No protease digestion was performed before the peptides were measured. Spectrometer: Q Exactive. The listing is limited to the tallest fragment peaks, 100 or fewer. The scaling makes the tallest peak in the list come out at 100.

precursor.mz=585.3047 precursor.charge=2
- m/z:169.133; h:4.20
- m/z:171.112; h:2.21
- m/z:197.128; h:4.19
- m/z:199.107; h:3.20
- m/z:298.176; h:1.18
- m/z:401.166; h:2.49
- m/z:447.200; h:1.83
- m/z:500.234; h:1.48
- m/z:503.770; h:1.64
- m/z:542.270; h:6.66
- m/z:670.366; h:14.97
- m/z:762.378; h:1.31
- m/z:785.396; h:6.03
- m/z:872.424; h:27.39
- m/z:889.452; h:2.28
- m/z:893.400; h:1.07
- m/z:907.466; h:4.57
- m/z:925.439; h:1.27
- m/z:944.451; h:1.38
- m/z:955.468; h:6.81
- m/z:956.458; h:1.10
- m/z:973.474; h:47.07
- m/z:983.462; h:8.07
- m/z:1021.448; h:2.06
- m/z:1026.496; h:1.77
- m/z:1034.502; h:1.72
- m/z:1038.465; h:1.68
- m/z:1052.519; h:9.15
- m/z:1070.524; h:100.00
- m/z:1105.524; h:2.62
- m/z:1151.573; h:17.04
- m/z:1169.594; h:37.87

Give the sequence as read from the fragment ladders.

The precursor's neutral mass is 1168.595 Da, given m/z 585.3047 and charge 2+.

Here is the y series, read from the C-terminus and starting from water plus a proton (19.018):
y ion 542.270: +523.252 = residues not identified by this step
y ion 670.366: +128.096 = K
y ion 785.396: +115.030 = D
y ion 872.424: +87.028 = S
y ion 973.474: +101.050 = T
y ion 1070.524: +97.050 = P
The gap from the last y ion to the whole peptide (MH+) is 99.08, which corresponds to V

With a proton (1.007) as the starting point, the b ladder from the N-terminus reads:
b2 197.128: +196.121 = a gap that could be P + V
b3 298.176: +101.048 = T
b5 500.234: +202.058 = a gap that could be A + M, or C + V, or D + S

These singly charged ions give only part of the sequence: VPTSDK[gap 523.252].

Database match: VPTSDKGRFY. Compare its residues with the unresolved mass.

Gap 523.252 -> GRFY (523.254)
Calculated mass 1168.588 Da; observed 1168.595 Da.

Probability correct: 99%
Marked peaks: a2 169.133 | int. PT-CO 171.112 | b2 197.128 | int. PT 199.107 | b3 298.176 | int. PTSD 401.166 | b5 500.234 | y4 542.270 | y5 670.366 | y6 785.396 | y7 872.424 | y8-H2O 955.468 | y8 973.474 | y9-H2O 1052.519 | y9 1070.524 | precursor 1169.594